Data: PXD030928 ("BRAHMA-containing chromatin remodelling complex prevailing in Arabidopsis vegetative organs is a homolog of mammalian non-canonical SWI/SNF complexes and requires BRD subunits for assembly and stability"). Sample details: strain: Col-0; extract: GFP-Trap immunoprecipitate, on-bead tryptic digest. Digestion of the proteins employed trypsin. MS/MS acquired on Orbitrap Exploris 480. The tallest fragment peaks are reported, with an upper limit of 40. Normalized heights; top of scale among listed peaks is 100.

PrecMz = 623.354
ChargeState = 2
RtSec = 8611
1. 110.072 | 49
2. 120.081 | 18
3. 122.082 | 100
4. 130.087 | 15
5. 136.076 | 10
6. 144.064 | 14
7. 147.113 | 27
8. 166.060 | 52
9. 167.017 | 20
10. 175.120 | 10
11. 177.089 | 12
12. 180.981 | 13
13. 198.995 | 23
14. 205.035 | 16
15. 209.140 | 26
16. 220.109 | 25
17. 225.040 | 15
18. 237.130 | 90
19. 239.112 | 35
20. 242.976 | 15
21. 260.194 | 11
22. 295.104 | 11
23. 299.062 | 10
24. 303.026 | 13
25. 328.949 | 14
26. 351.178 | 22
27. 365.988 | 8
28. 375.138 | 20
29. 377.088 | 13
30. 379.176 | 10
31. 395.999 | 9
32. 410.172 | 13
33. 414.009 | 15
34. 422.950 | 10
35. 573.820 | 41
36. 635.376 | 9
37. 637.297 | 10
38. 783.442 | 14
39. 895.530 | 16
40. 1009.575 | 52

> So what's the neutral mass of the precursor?
Neutral mass = 2 × (m/z − 1.00728) = 1244.693 Da.

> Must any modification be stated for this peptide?
No, none.

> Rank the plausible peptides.
VHNLFFDLLK
Assignment confidence: 0.99
Competing matches: none found

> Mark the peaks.
- y1, 147.113
- y2, 260.194
- y5, 635.376
- y7, 895.530
- y8, 1009.575
- y9²⁺, 573.820
- b3, 351.178
- y1-NH3, 130.087
- a2, 209.140
- FFD internal, 410.172
- immonium H, 110.072
- immonium F, 120.081

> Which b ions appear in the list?
b3.